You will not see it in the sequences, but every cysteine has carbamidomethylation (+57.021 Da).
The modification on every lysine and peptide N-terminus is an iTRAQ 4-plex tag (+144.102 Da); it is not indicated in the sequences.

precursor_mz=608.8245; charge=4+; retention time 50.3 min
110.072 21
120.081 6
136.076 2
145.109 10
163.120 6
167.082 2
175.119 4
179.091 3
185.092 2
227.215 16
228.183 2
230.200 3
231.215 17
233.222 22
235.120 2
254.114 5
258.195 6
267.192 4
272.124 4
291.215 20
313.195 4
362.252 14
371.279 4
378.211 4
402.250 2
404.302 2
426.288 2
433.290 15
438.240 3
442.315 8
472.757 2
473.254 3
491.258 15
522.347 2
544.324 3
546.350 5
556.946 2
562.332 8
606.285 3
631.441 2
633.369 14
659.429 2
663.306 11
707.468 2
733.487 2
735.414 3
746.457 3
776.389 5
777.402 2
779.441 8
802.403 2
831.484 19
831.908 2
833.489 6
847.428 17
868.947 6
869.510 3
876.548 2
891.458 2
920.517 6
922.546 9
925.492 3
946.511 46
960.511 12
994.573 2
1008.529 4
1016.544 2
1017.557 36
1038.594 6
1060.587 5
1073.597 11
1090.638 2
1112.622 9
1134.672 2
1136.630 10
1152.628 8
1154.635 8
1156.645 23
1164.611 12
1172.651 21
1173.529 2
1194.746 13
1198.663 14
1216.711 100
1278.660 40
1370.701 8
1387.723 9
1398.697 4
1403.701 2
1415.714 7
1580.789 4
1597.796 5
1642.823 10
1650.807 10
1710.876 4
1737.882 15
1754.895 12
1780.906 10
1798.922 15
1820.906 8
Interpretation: EKLGDDAFNHPSSLAEAAK (confidence 0.99)
Mods: only the fixed ones | Elemental formula: C98[13C]9H170N27[15N]3O34 | Calculated mass: 2431.2709 Da | Precursor mass error: -0.8 ppm | Intensity explained: 37% | Cleavages seen: 16 of 18 | Protein: Peptidyl-prolyl cis-trans isomerase (ppiD, A0A1D3H8T1) | Species: Neisseria gonorrhoeae | Measured neutral mass: 2431.269 Da | Order not fixed by the main ion series: E1-K2, G4-D5
Peak labels:
- y_1+, 291.22
- y_2+, 362.25
- y_3+, 433.29
- y_4+, 562.33
- y_5+, 633.37
- y_6+, 746.46
- y_7+, 833.49
- y_8+, 920.52
- y_10+, 1154.64
- b_2+, 546.35
- b_3+, 659.43
- b_5+, 831.48
- b_6+, 946.51
- b_7+, 1017.56
- b_8+, 1164.61
- b_9+, 1278.66
- b_10+, 1415.71
- y_4-H2O+, 544.32
- y_10-H2O+, 1136.63
- b_10-NH3+, 1398.70
- b_14-H2O++, 891.46
- a_3+, 631.44
- a_10+, 1387.72
- internal PSS-H2O, 254.11
- internal PSS, 272.12
- imm H, 110.07
- imm F, 120.08
- cleaved tag, 145.11

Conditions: The sample was taken from Neisseria gonorrhoeae. Conditions of this sample: material: cells; medium: GC agar; time: 20 h growth; extract: whole-cell lysate, tryptic peptides; itraq channels: reference strain ATCC 49226 (114) and three cephalosporin-resistant clinical isolates (115, 116, 117). For digestion, trypsin was used. Acquired on Q Exactive.